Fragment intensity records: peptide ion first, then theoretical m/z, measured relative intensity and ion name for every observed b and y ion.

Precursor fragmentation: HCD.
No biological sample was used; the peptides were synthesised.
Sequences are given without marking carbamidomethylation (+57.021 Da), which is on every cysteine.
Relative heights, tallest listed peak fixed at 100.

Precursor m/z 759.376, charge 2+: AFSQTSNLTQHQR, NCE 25
```text
175.119; 15 y1
219.113; 16 b2
303.178; 23 y2
306.145; 3 b3
434.203; 3 b4
440.236; 32 y3
535.251; 9 b5
542.778; 7 y9^2
568.295; 19 y4
606.808; 20 y10^2
622.283; 2 b6
650.324; 100 y11^2
669.343; 42 y5
723.858; 20 y12^2
736.326; 3 b7
782.427; 21 y6
849.410; 10 b8
896.470; 22 y7
950.458; 5 b9
983.502; 46 y8
1078.516; 5 b10
1084.549; 40 y9
1212.608; 6 y10
1215.575; 11 b11
1299.640; 11 y11
1343.634; 7 b12
```

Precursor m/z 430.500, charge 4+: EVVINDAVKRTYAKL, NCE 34
```text
132.102; 19 y1
229.118; 9 b2
260.197; 25 y2
328.187; 1 b3
331.234; 7 y3
350.554; 3 y9^3
376.227; 1 y6^2
388.896; 2 y10^3
426.910; 5 y11^3
440.274; 7 y7^2
464.605; 9 y12^3
487.268; 2 b13^3
489.808; 11 y8^2
494.297; 2 y4
525.327; 28 y9^2
582.840; 34 y10^2
595.345; 3 y5
613.349; 1 b11^2
639.862; 100 y11^2
696.404; 20 y12^2
751.446; 8 y6
879.541; 14 y7
978.609; 8 y8
1049.647; 5 y9
1164.674; 2 y10
```

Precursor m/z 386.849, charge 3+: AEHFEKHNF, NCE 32
```text
166.086; 98 y1
169.577; 2 b3^2
201.087; 47 b2
273.145; 5 y4^2
280.129; 45 y2
337.666; 5 y5^2
338.146; 96 b3
411.201; 18 y6^2
417.188; 100 y3
440.209; 21 b7^2
479.730; 94 y7^2
485.214; 21 b4
497.230; 11 b8^2
544.251; 17 y8^2
545.283; 32 y4
614.257; 18 b5
674.326; 44 y5
742.352; 9 b6
821.394; 42 y6
```

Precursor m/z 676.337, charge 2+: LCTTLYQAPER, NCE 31
```text
175.119; 8 y1
274.122; 38 b2
304.162; 1 y2
375.170; 5 b3
382.190; 1 y6^2
401.214; 27 y3
438.732; 1 y7^2
472.251; 32 y4
476.217; 5 b4
589.301; 3 b5
600.310; 35 y5
619.795; 1 y10^2
763.373; 92 y6
876.457; 37 y7
951.460; 1 b8
977.505; 47 y8
1078.553; 100 y9
1238.583; 6 y10
```

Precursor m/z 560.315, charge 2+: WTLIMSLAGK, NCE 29
```text
147.113; 9 y1
204.134; 17 y2
275.171; 31 y3
288.134; 33 b2
388.255; 9 y4
401.218; 7 b3
475.287; 30 y5
606.328; 61 y6
719.412; 49 y7
832.496; 100 y8
933.544; 58 y9
```

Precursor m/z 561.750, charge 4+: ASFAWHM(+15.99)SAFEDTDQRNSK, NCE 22
```text
147.113; 3 y1
159.076; 22 b2
306.145; 3 b3
316.677; 7 y5^2
377.182; 5 b4
424.715; 8 y7^2
546.749; 4 y9^2
620.284; 12 y10^2
623.272; 33 y15^3
646.951; 50 y16^3
695.974; 100 y17^3
699.318; 4 y12^2
724.985; 37 y18^3
772.836; 2 y13^2
841.365; 5 y14^2
```

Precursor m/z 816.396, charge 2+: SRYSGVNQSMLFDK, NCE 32
```text
147.113; 55 y1
262.140; 100 y2
409.208; 98 y3
446.717; 16 b8^2
490.233; 31 b9^2
494.236; 7 b4
522.292; 47 y4
551.257; 3 b5
555.753; 6 b10^2
612.296; 9 b11^2
650.326; 29 b6
653.333; 17 y5
740.365; 19 y6
764.369; 28 b7
868.423; 5 y7
892.427; 29 b8
979.459; 51 b9
982.466; 22 y8
1110.500; 89 b10
1138.556; 9 y10
1223.584; 82 b11
1225.588; 7 y11
1370.652; 30 b12
1388.651; 7 y12
1485.679; 37 b13
```

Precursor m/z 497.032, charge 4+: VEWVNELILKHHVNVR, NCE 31
```text
175.119; 7 y1
229.118; 31 b2
274.187; 2 y2
312.682; 13 y5^2
372.565; 2 y9^3
381.212; 25 y6^2
388.230; 11 y3
410.259; 3 y10^3
415.198; 5 b3
445.259; 11 y7^2
487.299; 16 y4
491.288; 11 y12^3
501.801; 30 y8^2
514.266; 26 b4
524.311; 9 y13^3
558.343; 34 y9^2
586.337; 10 y14^3
614.885; 33 y10^2
624.358; 30 y5
628.309; 1 b5
629.351; 2 y15^3
679.407; 23 y11^2
736.428; 100 y12^2
757.352; 4 b6
761.417; 37 y6
785.962; 41 y13^2
889.511; 13 y7
1002.596; 11 y8
1115.680; 5 y9
```

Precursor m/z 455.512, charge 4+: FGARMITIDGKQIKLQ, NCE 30
```text
147.076; 66 y1
205.097; 6 b2
260.160; 19 y2
282.142; 5 b5^2
379.250; 6 y6^2
388.255; 20 y3
407.761; 38 y7^2
432.235; 7 b4
465.274; 18 y8^2
501.340; 18 y4
521.816; 13 y9^2
538.984; 18 y14^3
557.991; 100 y15^3
558.324; 98 b15^3
563.276; 12 b5
572.340; 18 y10^2
629.398; 20 y5
676.360; 11 b6
777.408; 18 b7
929.541; 14 y8
```

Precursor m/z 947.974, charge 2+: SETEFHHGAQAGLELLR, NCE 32
```text
175.119; 20 y1
217.082; 9 b2
288.203; 4 y2
318.130; 7 b3
401.287; 11 y3
447.172; 12 b4
530.330; 5 y4
562.741; 1 b10^2
582.828; 26 y11^2
594.241; 5 b5
598.260; 1 b11^2
626.771; 4 b12^2
643.414; 2 y5
651.357; 26 y12^2
683.313; 2 b13^2
700.435; 10 y6
724.891; 12 y13^2
731.299; 33 b6
747.834; 7 b14^2
771.472; 13 y7
789.413; 4 y14^2
804.376; 1 b15^2
839.937; 14 y15^2
868.358; 19 b7
899.531; 12 y8
904.458; 1 y16^2
925.380; 7 b8
970.568; 16 y9
996.417; 5 b9
1027.589; 100 y10
1124.476; 4 b10
1164.648; 83 y11
1195.513; 3 b11
1252.534; 1 b12
1301.707; 20 y12
1365.618; 2 b13
1448.776; 4 y13
1494.661; 3 b14
1577.818; 1 y14
1607.745; 1 b15
1720.829; 2 b16
```

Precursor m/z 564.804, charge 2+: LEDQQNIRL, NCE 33
```text
132.102; 2 y1
243.134; 33 b2
288.203; 18 y2
358.161; 7 b3
401.287; 9 y3
443.741; 1 y7^2
499.257; 1 b8^2
515.330; 23 y4
643.389; 32 y5
771.447; 33 y6
886.474; 100 y7
997.506; 9 b8
1015.517; 38 y8
```

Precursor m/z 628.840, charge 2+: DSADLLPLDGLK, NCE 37
```text
147.113; 8 y1
203.066; 26 b2
260.197; 2 y2
274.103; 16 b3
317.218; 28 y3
321.695; 2 y6^2
378.237; 1 y7^2
389.130; 30 b4
432.245; 20 y4
502.214; 7 b5
545.329; 6 y5
615.298; 1 b6
642.382; 100 y6
755.466; 27 y7
868.550; 7 y8
983.577; 9 y9
1054.614; 3 y10
```

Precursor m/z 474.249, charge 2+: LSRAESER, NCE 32
```text
175.119; 100 y1
201.123; 63 b2
357.224; 10 b3
374.191; 7 y6^2
391.194; 23 y3
417.707; 11 y7^2
520.236; 13 y4
557.304; 27 b5
591.273; 36 y5
644.336; 13 b6
773.379; 42 b7
834.406; 9 y7
```